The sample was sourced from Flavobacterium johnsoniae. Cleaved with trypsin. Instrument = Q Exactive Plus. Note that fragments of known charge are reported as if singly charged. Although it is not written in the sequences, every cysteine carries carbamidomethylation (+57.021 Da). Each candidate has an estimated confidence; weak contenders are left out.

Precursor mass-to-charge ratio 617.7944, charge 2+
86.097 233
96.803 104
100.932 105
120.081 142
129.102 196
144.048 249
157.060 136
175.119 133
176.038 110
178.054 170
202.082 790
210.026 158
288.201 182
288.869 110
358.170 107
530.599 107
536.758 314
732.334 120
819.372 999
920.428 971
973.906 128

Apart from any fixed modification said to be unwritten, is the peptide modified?
None.

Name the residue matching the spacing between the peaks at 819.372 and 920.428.
With a residue mass of 101.048, threonine (T) matches the gap of 101.056.

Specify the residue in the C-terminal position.
Arginine (R)

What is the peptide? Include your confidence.
SNLTSWQNER
Confidence: 99%
Alternatives: -

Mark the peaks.
86.097: immonium L/I; 175.119: y1; 202.082: b2; 732.334: y5; 819.372: y6; 920.428: y7

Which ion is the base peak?
Identity of m/z 819.372: y6 - the last 6 residues (SWQNER), charge 1+.

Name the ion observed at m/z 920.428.
For m/z 920.428, the assignment is y7: the last 7 residues (TSWQNER), charge 1+.

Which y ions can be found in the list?
y1, y5, y6 and y7.

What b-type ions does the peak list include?
b2.